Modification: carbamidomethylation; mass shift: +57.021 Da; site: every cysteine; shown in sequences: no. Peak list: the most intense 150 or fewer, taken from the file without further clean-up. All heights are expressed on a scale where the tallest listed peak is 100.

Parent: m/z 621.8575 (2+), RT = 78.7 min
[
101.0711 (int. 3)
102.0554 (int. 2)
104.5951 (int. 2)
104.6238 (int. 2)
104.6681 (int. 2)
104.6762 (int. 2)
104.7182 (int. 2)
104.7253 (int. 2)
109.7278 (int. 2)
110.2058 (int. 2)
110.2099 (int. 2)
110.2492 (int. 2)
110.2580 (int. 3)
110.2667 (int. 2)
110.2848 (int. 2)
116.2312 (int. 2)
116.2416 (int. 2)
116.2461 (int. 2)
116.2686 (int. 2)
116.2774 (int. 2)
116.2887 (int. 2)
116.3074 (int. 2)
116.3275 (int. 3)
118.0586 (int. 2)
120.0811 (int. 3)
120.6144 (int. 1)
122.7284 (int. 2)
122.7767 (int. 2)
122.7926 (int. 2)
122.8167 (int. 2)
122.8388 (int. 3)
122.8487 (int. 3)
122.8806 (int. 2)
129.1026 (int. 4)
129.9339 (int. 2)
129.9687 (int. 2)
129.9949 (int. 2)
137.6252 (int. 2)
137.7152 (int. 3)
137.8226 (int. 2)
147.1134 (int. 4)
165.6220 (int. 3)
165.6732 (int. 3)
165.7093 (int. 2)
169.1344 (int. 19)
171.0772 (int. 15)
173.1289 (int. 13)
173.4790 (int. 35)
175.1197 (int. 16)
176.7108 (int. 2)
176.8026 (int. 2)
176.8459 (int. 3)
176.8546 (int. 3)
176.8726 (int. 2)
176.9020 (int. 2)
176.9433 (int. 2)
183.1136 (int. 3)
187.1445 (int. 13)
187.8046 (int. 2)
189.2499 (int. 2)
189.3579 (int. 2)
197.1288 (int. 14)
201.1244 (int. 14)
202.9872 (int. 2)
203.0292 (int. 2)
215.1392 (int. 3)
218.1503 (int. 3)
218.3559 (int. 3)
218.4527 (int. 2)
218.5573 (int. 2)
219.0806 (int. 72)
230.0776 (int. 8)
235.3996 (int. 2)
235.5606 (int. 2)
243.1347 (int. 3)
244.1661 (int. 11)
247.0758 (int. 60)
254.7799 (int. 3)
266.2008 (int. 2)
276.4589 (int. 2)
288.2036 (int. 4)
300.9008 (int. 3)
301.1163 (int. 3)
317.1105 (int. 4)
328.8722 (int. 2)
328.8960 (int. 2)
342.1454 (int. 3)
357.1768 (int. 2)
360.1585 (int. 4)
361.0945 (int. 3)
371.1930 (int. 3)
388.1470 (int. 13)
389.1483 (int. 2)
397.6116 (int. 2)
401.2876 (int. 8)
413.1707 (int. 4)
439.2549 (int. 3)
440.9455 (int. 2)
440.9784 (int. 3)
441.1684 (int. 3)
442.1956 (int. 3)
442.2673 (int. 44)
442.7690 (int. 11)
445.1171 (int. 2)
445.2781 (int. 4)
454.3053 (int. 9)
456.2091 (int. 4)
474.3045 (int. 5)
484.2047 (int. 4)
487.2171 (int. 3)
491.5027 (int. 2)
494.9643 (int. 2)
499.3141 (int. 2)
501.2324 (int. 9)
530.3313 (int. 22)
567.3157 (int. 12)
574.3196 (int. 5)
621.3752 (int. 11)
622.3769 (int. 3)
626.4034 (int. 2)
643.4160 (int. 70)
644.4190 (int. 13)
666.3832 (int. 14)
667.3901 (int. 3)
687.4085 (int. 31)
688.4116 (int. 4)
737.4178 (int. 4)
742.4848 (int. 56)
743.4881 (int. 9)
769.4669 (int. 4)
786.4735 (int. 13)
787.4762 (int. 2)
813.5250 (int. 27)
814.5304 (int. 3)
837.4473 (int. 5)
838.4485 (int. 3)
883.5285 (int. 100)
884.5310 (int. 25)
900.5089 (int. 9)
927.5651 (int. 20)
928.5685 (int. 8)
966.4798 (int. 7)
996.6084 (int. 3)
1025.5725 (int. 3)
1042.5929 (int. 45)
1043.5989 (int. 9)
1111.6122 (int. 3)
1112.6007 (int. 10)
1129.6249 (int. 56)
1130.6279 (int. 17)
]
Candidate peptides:
1. ISDNAVLEIIR [near certain]
Theoretical neutral mass: 1241.6980 Da
Source protein: Lon protease (lon, Q72CE6)
Location: 536-546
Protein's organism: Nitratidesulfovibrio vulgaris
Interpreted peaks: 102.0554 -> E immonium | 173.1289 -> a2 | 175.1197 -> y1 | 183.1136 -> b2-H2O | 201.1244 -> b2 | 288.2036 -> y2 | 301.1163 -> internal DNA | 317.1105 -> internal SDN | 388.1470 -> internal SDNA | 389.1483 -> internal SDNA isotope | 401.2876 -> y3 | 413.1707 -> b4-NH3 | 484.2047 -> b5-NH3 | 501.2324 -> b5 | 530.3313 -> y4 | 643.4160 -> y5 | 644.4190 -> y5 isotope | 742.4848 -> y6 | 743.4881 -> y6 isotope | 813.5250 -> y7 | 814.5304 -> y7 isotope | 927.5651 -> y8 | 928.5685 -> y8 isotope | 1025.5725 -> y9-NH3 | 1042.5929 -> y9 | 1043.5989 -> y9 isotope | 1111.6122 -> y10-H2O | 1112.6007 -> y10-NH3 | 1129.6249 -> y10 | 1130.6279 -> y10 isotope

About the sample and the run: The sample was prepared from Nitratidesulfovibrio vulgaris str. Hildenborough. Sample details: strain: Hildenborough DSM 644; material: whole cell pellet; treatment: no sulfamethoxazole; dose: 0 µM; medium: hydrogen, acetate, sulfate; time: day 31, late stationary phase; extract: tryptic digest of crude extract. Protein cleavage by trypsin. Instrument: Orbitrap Fusion; fragmentation: HCD.